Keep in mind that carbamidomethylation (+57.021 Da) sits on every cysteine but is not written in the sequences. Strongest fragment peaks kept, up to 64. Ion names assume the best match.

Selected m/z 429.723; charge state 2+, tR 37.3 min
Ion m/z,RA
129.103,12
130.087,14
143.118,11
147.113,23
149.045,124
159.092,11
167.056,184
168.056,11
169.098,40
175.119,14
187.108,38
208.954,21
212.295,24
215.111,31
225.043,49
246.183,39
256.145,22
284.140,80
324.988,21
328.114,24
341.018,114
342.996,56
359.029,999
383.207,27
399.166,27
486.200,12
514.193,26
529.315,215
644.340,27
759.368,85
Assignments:
y4	529.32
y6	759.37
y2	246.18
a2	187.11
y5	644.34
y1	147.11
y1-NH3	130.09
y1-H2O	129.10
imm. W	159.09
ID: VDDPWVK (confidence 0.99)
Molecular formula: C40H59N9O12
Calculated monoisotopic mass: 857.4283 Da
Explained intensity: 19%
Bond coverage: 5 of 6
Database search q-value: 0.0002
Taxon: Brucella abortus
Order not fixed by the main ion series: P4-W5

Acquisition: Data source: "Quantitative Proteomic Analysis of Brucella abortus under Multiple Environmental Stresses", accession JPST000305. Material from Brucella abortus was analysed. Conditions of this sample: strain: 104-M; material: cells. Peptides were generated by digestion with trypsin. Mass spectrometer: Q Exactive.